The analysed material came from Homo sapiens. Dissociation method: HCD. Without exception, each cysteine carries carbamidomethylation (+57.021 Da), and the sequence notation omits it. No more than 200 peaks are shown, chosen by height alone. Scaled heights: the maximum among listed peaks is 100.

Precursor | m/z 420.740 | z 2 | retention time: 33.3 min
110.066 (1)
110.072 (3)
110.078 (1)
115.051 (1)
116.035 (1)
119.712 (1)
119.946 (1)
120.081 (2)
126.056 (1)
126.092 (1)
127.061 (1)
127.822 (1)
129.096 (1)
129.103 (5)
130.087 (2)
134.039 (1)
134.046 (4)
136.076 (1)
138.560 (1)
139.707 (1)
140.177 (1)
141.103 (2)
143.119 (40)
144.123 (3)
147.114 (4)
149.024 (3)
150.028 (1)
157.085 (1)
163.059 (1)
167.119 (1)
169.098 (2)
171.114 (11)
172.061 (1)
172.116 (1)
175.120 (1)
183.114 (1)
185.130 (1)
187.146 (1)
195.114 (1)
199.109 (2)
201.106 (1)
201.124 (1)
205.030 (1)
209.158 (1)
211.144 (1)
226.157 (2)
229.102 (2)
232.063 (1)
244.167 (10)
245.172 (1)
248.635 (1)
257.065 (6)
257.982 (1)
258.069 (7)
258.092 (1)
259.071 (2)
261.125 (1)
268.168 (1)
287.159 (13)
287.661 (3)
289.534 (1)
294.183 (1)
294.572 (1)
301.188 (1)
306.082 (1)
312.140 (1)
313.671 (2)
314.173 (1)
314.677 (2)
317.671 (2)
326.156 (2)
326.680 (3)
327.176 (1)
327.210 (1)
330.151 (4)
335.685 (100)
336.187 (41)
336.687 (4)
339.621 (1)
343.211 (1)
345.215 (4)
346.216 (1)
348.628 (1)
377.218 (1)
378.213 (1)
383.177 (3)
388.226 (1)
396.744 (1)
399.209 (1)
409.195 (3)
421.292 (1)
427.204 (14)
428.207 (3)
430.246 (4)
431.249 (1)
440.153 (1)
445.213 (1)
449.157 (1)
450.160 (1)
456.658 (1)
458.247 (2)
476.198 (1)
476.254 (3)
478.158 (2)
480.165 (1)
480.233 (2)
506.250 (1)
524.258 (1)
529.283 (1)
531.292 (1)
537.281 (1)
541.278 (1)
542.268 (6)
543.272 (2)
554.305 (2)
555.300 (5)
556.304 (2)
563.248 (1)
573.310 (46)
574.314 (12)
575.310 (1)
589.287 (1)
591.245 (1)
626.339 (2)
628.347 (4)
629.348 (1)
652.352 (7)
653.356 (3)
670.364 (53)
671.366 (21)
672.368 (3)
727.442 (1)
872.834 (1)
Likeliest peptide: GLPPMTPK
Certainty: high, 99%
Modified residues: none | Theoretical neutral mass: 839.4575 Da | Intensity explained: 81% | Cleavages seen: 6 of 7 | Taxon: Homo sapiens | Order taken from the database: G1-L2
Identified fragments: 147.11 y1, 244.17 y2, 345.22 y3, 476.25 y4, 573.31 y5, 287.16 y5++, 670.36 y6, 335.69 y6++, 171.11 b2, 268.17 b3, 129.10 y1-H2O, 130.09 y1-NH3, 226.16 y2-H2O, 458.25 y4-H2O, 555.30 y5-H2O, 652.35 y6-H2O, 326.68 y6-H2O++, 143.12 a2, 167.12 internal-PP-CO, 195.11 internal-PP, 199.11 internal-TP, 201.11 internal-PM-CO, 211.14 internal-LP, 229.10 internal-PM, 312.14 internal-PMT-H2O, 326.16 internal-PPM, 330.15 internal-PMT, 427.20 internal-PPMT, 524.26 internal-PPMTP, 144.12 a2 13C, 172.12 b2 13C, 245.17 y2 13C, 287.66 y5++ 13C, 336.19 y6++ 13C, 336.69 y6++ 13C2, 346.22 y3 13C, 428.21 internal-PPMT 13C, 556.30 y5-H2O 13C, 574.31 y5 13C, 653.36 y6-H2O 13C, 671.37 y6 13C, 672.37 y6 13C2